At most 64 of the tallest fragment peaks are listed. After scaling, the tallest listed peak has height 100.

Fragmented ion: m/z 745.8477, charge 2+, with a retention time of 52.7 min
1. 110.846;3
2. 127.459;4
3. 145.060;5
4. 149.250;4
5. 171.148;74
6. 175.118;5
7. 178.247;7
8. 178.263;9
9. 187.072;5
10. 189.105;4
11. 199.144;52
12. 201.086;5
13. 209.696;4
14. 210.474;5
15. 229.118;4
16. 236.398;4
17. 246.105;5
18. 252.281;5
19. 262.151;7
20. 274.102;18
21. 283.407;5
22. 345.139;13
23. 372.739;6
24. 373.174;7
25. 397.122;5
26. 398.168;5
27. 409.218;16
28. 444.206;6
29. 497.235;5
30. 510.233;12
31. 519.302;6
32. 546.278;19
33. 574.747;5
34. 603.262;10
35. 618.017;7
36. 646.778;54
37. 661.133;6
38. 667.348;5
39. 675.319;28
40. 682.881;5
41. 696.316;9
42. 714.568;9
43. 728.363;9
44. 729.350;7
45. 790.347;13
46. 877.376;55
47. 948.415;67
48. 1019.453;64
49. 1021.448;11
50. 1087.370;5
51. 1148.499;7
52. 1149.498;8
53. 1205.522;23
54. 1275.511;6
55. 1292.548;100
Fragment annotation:
int SG	145.060
a2	171.148
y1	175.118
int GE	187.072
b2	199.144
int EA	201.086
y2	262.151
int SGE	274.102
int SGEA	345.139
int VSGE	373.174
y3	409.218
y9++	510.233
y4	546.278
y10++	574.747
y11++	603.262
y12++	646.778
y5	675.319
y13++	696.316
y6	790.347
y7	877.376
y8	948.415
y9	1019.453
y10	1148.499
y10 isotope	1149.498
y11	1205.522
y12-NH3	1275.511
y12	1292.548
Peptide matches:
1. VVSGEAASDEHFSR - secure, 99%
Formula: C62H95N19O24
Precursor error: +0.7 ppm
Matched intensity: 81%

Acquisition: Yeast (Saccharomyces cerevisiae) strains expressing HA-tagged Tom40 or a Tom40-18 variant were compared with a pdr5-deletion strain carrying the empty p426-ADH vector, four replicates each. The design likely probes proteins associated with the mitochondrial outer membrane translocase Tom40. Sample details: organism: Saccharomyces cerevisiae. Digestion: trypsin. Precursor fragmentation: HCD.